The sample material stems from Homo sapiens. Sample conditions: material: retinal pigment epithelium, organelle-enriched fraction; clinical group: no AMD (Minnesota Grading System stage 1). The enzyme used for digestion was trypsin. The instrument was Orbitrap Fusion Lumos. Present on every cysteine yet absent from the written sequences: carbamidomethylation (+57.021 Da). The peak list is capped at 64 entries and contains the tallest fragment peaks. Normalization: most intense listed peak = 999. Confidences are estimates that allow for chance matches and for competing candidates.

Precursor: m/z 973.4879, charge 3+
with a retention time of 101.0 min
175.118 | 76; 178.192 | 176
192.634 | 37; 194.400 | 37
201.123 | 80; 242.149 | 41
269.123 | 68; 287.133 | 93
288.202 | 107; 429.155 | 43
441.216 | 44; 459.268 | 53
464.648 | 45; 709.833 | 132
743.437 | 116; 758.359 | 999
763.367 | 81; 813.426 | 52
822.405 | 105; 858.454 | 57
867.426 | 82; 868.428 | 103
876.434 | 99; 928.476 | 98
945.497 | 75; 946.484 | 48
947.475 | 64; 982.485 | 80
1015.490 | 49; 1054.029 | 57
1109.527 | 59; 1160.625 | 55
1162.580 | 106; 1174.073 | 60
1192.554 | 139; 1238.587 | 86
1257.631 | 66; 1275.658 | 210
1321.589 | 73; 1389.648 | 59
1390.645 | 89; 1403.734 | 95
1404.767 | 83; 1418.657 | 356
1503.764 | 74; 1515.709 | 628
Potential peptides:
- GTQLGDKLDSFIKPPECSSDVNLELR: 99%
Mods: only the fixed ones; Formula: C125H204N34O44S; Precursor error: -2.5 ppm; Intensity explained: 68%; Bonds covered: 14 of 25; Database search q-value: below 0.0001; Order not shown by the fragments: G1-Q3, L4-D9, C17-S18, V21-E24
What each peak is:
| m/z | ion |
|---|---|
| 175.118 | y_1 |
| 242.149 | internal QL |
| 269.123 | b_3-H2O |
| 287.133 | b_3 |
| 288.202 | y_2 |
| 709.833 | y_12++ |
| 743.437 | y_6 |
| 758.359 | y_13++ |
| 822.405 | y_14++ |
| 858.454 | y_7 |
| 928.476 | b_9 |
| 945.497 | y_8 |
| 1015.490 | b_10 |
| 1162.580 | b_11 |
| 1192.554 | y_10 |
| 1257.631 | b_12-H2O |
| 1275.658 | b_12 |
| 1321.589 | y_11 |
| 1403.734 | b_13 |
| 1418.657 | y_12 |
| 1515.709 | y_13 |